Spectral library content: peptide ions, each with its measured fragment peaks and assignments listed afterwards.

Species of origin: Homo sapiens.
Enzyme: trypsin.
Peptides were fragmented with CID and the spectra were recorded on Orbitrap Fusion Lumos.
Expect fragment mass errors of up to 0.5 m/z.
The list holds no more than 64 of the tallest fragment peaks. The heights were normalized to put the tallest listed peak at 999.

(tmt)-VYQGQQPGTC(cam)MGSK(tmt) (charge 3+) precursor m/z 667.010
> 297.1 | 22
> 339.4 | 23
> 341.1 | 34
> 376.3 | 130 y1
> 377.3 | 27 y1 13C
> 403.4 | 71
> 406.4 | 42
> 412.1 | 24
> 429.1 | 90
> 458.7 | 44
> 463.3 | 92 y2
> 464.4 | 29
> 467.5 | 225 b6^2
> 492.4 | 46 b2
> 502.4 | 22 y3-H2O
> 516.1 | 51
> 520.4 | 236 y3
> 521.4 | 95 y3 13C
> 525.1 | 404 y8-H2O^2
> 534.1 | 999 y8^2
> 544.7 | 28
> 580.6 | 24
> 586.4 | 39
> 589.1 | 68
> 595.0 | 130 b9^2
> 598.1 | 102 y9^2
> 604.4 | 24
> 620.5 | 136 b3
> 621.5 | 51 b3 13C
> 623.4 | 24
> 631.3 | 36
> 634.4 | 31 y4-NH3
> 635.4 | 77
> 637.4 | 28
> 642.4 | 54
> 646.4 | 40
> 649.5 | 65
> 651.4 | 107 y4
> 652.4 | 78
> 655.5 | 337
> 658.5 | 52
> 675.4 | 23
> 677.5 | 23 b4
> 678.4 | 29
> 695.3 | 70
> 731.9 | 34
> 740.8 | 62
> 744.3 | 55
> 760.2 | 22
> 769.3 | 74
> 804.0 | 47
> 805.5 | 102 b5
> 806.5 | 65 b5 13C
> 811.5 | 64 y5
> 812.7 | 121 b13^2
> 933.6 | 459 b6
> 934.6 | 481
> 935.6 | 36
> 1048.6 | 48 y8-H2O
> 1049.6 | 52
> 1066.6 | 109 y8
> 1067.6 | 137
> 1188.6 | 22 b9
> 1189.7 | 22
Match probability: 99%

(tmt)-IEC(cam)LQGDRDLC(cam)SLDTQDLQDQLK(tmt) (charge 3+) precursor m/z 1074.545
> 376.3 | 74 y1
> 472.3 | 43 b2
> 489.4 | 42 y2
> 599.4 | 34 y3-H2O
> 600.5 | 74 y3-NH3
> 601.5 | 35
> 617.5 | 210 y3
> 618.5 | 56 y3 13C
> 632.3 | 43 b3
> 659.1 | 183 b9^2
> 715.6 | 34
> 732.4 | 89 y4
> 745.5 | 39 b4
> 795.6 | 49 b11^2
> 839.1 | 46 b12^2
> 860.6 | 86 y5
> 861.5 | 42 y5 13C
> 873.6 | 51 b5
> 874.5 | 31 b5 13C
> 895.8 | 68 b13^2
> 904.3 | 36
> 944.2 | 41
> 945.0 | 32
> 953.4 | 999 b14^2 or y14^2
> 954.3 | 45
> 973.7 | 331 y6
> 974.7 | 148 y6 13C
> 1004.0 | 60
> 1038.7 | 30
> 1044.6 | 78
> 1045.6 | 211 b7
> 1046.7 | 112 b7 13C
> 1088.8 | 115 y7
> 1089.6 | 168
> 1116.3 | 39 b17-H2O^2
> 1117.1 | 35
> 1125.4 | 670 b17^2
> 1175.7 | 55
> 1181.9 | 105 b18^2
> 1231.1 | 43
> 1245.6 | 33 b19^2
> 1246.2 | 111
> 1294.5 | 37
> 1299.8 | 34
> 1303.7 | 616
> 1316.9 | 61
> 1317.8 | 395 y9
> 1318.8 | 268 y9 13C
> 1367.6 | 138 b21^2 or y21-NH3^2
> 1376.1 | 85 y21^2
> 1424.1 | 123 b22^2
> 1431.9 | 62
> 1433.0 | 70
> 1433.7 | 50
> 1440.6 | 90 y22^2
> 1497.2 | 48
> 1524.1 | 70
> 1525.0 | 42
> 1526.0 | 35
> 1533.0 | 185
> 1534.1 | 136
> 1534.8 | 59
> 1906.0 | 72 y14
> 1907.0 | 77 y14 13C
Match probability: 99%

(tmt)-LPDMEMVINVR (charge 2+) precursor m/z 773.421
> 230.2 | 92
> 315.3 | 110 a1
> 343.3 | 243 b1
> 376.4 | 25
> 473.5 | 17
> 491.4 | 28
> 492.4 | 12
> 501.5 | 18
> 523.4 | 18
> 555.4 | 290 b3
> 561.7 | 39
> 562.5 | 13
> 590.5 | 14
> 598.7 | 62
> 599.5 | 28
> 600.5 | 20
> 602.5 | 15
> 623.5 | 13
> 629.3 | 16
> 630.4 | 12
> 654.5 | 34
> 655.4 | 23
> 686.5 | 29 b4
> 703.4 | 17
> 731.6 | 90 y6
> 743.6 | 13
> 747.1 | 11
> 750.5 | 11
> 752.3 | 28
> 753.5 | 16
> 755.6 | 25
> 761.8 | 29
> 764.7 | 40 parent-H2O^2
> 815.5 | 90 b5
> 819.5 | 21
> 820.6 | 22
> 833.0 | 23
> 860.6 | 27 y7
> 914.6 | 24
> 916.6 | 13
> 917.6 | 23
> 918.6 | 19
> 919.7 | 14
> 946.6 | 71 b6
> 991.6 | 436 y8
> 992.7 | 16 y8 13C
> 1045.6 | 85 b7
> 1106.6 | 22 y9
> 1121.7 | 21
> 1122.7 | 26
> 1123.7 | 18
> 1158.7 | 50 b8
> 1195.7 | 14
> 1196.7 | 19
> 1197.7 | 20
> 1203.8 | 999 y10
> 1272.8 | 39 b9
> 1316.8 | 45
> 1371.8 | 39 b10
> 1387.8 | 52
> 1388.8 | 59
> 1389.8 | 26
> 1390.8 | 40
> 1391.8 | 38
Match probability: 99%

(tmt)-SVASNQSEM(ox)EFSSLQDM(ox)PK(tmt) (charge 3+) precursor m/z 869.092
> 376.3 | 78 y1
> 416.3 | 64 b2
> 472.3 | 51
> 473.4 | 904 y2
> 474.3 | 48 y2 13C
> 487.3 | 120 b3
> 489.0 | 62 y6^2
> 531.3 | 49
> 532.4 | 58 y7^2
> 574.3 | 69 b4
> 590.3 | 75 b9^2
> 614.4 | 60
> 620.4 | 296 y3
> 640.3 | 50
> 654.9 | 326 b10^2
> 678.3 | 66
> 688.4 | 55 b5
> 714.4 | 92
> 717.5 | 46 y4-H2O
> 719.6 | 86 b11-H2O^2
> 728.4 | 446 b11^2
> 735.5 | 458 y4
> 762.9 | 98 b12-H2O^2
> 772.0 | 271 b12^2
> 797.5 | 93
> 799.5 | 112 b6-NH3
> 806.5 | 74 b13-H2O^2
> 816.5 | 186 b6
> 828.3 | 97
> 836.3 | 65
> 837.1 | 999
> 838.2 | 45
> 839.8 | 94
> 841.9 | 55
> 845.6 | 157 y5-H2O
> 846.6 | 211 y5-NH3
> 847.8 | 306
> 848.9 | 55
> 851.3 | 112
> 852.2 | 56
> 854.2 | 83
> 857.2 | 54
> 860.3 | 62
> 903.5 | 90 b7
> 936.0 | 49 b15^2
> 976.7 | 112 y6
> 984.5 | 128 b16-H2O^2
> 993.6 | 99 b16^2
> 1032.6 | 229 b8
> 1049.2 | 58
> 1058.0 | 140 b17-H2O^2
> 1058.6 | 139
> 1063.7 | 159 y7
> 1067.1 | 709 b17^2
> 1114.7 | 56
> 1122.5 | 45
> 1123.7 | 74
> 1150.8 | 201 y8
> 1179.6 | 120 b9
> 1308.7 | 146 b10
> 1455.8 | 252 b11
> 1542.7 | 161 b12
> 1629.9 | 61 b13
> 1742.8 | 97 b14
Match probability: 99%